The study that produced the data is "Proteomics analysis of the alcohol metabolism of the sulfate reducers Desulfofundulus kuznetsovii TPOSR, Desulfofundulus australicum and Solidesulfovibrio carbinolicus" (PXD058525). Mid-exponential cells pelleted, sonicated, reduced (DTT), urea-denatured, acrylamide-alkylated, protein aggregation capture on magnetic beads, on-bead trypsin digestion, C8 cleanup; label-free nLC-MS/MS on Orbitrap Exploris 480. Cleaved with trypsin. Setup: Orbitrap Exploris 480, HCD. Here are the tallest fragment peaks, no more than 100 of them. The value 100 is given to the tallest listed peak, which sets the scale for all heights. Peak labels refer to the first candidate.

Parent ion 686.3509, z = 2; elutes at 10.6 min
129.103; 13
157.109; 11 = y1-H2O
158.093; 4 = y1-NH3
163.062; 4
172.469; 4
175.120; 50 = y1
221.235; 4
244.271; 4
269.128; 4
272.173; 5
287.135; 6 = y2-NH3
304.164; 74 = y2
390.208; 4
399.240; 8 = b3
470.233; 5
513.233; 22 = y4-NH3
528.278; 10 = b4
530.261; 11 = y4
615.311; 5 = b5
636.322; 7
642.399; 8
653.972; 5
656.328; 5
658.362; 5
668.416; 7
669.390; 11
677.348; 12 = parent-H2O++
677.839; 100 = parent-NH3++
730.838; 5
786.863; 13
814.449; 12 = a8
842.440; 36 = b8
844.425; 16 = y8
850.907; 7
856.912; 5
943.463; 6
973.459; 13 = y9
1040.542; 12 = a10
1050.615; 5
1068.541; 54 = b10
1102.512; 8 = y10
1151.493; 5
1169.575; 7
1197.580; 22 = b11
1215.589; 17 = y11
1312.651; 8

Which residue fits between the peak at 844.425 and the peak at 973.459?
The gap comes to 129.034. The residue that fits is glutamate (E), residue mass 129.043.

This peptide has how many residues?
It has 12 residues.

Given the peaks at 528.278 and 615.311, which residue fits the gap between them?
The separation is 87.033, consistent with serine (S) at residue mass 87.032.

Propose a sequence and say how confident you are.
RLEESAGVPEER
Confidence: very strong

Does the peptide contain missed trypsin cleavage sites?
1 altogether: after R1.

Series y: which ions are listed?
y1, y2, y4, y8, y9, y10 and y11.